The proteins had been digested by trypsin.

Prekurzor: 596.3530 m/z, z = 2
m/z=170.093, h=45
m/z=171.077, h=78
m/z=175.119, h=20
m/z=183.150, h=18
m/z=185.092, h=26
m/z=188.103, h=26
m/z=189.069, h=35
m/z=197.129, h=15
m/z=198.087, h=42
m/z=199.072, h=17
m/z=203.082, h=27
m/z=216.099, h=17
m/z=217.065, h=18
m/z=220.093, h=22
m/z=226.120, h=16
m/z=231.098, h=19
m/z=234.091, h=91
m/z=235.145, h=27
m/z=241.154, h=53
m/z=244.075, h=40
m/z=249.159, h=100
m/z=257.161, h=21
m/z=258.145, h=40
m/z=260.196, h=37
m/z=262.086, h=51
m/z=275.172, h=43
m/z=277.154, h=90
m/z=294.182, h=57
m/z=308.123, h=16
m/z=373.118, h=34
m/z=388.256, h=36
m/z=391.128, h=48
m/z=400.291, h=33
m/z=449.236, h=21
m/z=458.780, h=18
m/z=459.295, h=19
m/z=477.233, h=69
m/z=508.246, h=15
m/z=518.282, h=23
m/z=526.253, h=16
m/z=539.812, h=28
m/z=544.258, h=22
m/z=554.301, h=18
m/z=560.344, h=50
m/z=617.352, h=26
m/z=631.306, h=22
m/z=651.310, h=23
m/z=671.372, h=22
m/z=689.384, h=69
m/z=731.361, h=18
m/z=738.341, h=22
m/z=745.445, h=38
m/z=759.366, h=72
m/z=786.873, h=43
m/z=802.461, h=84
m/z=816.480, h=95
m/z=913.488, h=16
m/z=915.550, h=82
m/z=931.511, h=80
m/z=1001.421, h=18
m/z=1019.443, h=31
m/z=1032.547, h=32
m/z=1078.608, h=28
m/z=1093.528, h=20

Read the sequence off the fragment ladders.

From precursor m/z 596.3530 and charge 2+, the neutral mass comes to 1190.691 Da.

Start at 19.018 (water plus a proton) and follow the y series from the C-terminus:
y2 260.196: +241.178 = a gap that could be K + L/I
y4 518.282: +258.086 = possibly E + E
y5 617.352: +99.070 = V
y6 745.445: +128.093 = K
y7 816.480: +71.035 = A
y8 915.550: +99.070 = V
y9 1078.608: +163.058 = Y
From the end of the y ladder to the whole peptide (MH+): 113.09 = L/I

Sequence with mass gaps: LYVAKV<258.086><241.178>. Any L could be I.

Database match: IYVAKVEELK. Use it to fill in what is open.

258.086: EE, 258.085 by calculation
241.178: LK, 241.179 by calculation
Calculated mass 1190.691 Da; observed 1190.691 Da.

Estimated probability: 0.99
Peak labels: 249.159 (a2), 260.196 (y2), 277.154 (b2), 518.282 (y4), 539.812 (y9^2), 617.352 (y5), 745.445 (y6), 816.480 (y7), 915.550 (y8), 1078.608 (y9)